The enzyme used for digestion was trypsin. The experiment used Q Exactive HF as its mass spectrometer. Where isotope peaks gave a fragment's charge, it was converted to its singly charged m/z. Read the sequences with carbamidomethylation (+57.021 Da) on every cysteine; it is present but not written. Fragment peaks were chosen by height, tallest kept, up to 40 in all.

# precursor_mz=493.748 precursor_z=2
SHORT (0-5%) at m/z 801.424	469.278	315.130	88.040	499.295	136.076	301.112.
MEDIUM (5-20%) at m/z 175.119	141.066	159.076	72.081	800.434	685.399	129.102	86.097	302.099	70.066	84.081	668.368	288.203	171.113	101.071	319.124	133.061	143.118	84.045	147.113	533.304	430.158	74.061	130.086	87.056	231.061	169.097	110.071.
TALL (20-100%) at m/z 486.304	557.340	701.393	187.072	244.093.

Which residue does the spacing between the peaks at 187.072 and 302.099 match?
Between the peaks lies a gap of 115.027, matching aspartate (D), for which the residue mass is 115.027.

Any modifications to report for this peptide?
Negative.

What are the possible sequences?
ADDQAPTIR (prob. 99%)

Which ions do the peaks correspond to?
175.119 y1 +R, 288.203 y2 +I, 486.304 y4 +PT, 557.340 y5 +A, 685.399 y6 +Q, 800.434 y7 +D, 187.072 b2 +AD, 302.099 b3 +D, 430.158 b4 +Q, 469.278 y4-NH3, 668.368 y6-NH3, 159.076 a2, 169.097 int(AP), 231.061 int(DD), 244.093 int(DQ), 315.130 int(DQA), 70.066 Imm-P, 74.061 Imm-T, 84.045 Imm-Q-NH3, 86.097 Imm-L/I, 88.040 Imm-D, 101.071 Imm-Q

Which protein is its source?
NAD(P)-binding domain-containing protein (BJF96_g4066, A0AA44WN63), residues 34 to 42 (other genes whose proteins hold it: 1).

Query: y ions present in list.
y1, y2, y4, y5, y6 and y7.

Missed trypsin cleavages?
No, none.